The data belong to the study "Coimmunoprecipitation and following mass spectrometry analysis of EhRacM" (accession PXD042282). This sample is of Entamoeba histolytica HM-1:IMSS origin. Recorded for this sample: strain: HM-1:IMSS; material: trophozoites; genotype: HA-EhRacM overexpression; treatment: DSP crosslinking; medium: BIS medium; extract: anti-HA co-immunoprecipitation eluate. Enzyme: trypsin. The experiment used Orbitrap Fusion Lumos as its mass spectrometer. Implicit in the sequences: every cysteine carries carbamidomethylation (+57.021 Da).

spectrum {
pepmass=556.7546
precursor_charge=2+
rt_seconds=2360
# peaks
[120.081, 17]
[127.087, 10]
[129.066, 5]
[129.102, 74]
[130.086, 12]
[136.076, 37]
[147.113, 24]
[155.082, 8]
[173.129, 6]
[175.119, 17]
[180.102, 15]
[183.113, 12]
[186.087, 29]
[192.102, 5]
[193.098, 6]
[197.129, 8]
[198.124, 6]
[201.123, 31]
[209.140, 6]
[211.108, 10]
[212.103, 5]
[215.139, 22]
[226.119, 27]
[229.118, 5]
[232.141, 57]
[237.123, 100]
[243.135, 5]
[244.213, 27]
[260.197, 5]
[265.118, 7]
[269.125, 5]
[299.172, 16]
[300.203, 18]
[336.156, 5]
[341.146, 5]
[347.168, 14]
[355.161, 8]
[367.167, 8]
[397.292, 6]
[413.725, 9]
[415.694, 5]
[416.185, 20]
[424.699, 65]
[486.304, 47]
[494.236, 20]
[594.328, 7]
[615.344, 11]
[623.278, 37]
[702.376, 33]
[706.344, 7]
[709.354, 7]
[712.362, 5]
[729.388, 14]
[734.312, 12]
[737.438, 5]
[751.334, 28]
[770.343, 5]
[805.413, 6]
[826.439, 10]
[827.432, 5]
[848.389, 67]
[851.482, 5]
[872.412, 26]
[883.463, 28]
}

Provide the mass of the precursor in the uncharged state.
The m/z less the proton mass (1.00728), all multiplied by 2, is 1111.495 Da.

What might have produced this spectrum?
TYPQEFN[+0.9840]GR
Certainty: confident, 99%

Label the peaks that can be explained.
imm. F 120.081 | imm. Y 136.076 | y1 175.119 | PQ-CO internal 198.124 | PQ internal 226.119 | y2 232.141 | a2 237.123 | b2 265.118 | y3 347.168 | PQE internal 355.161 | y6-H2O++ 367.167 | y7-H2O++ 415.694 | y7-NH3++ 416.185 | y7++ 424.699 | y4 494.236 | y5 623.278 | y6-NH3 734.312 | y6 751.334 | y7 848.389

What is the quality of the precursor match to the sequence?
Taking 556.7540 as the calculated m/z, the error equals +1.1 ppm.

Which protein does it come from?
Long-chain-fatty-acid--CoA ligase, putative (EHI_147010, C4M8T2), residues 24 to 32.

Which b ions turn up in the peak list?
b2.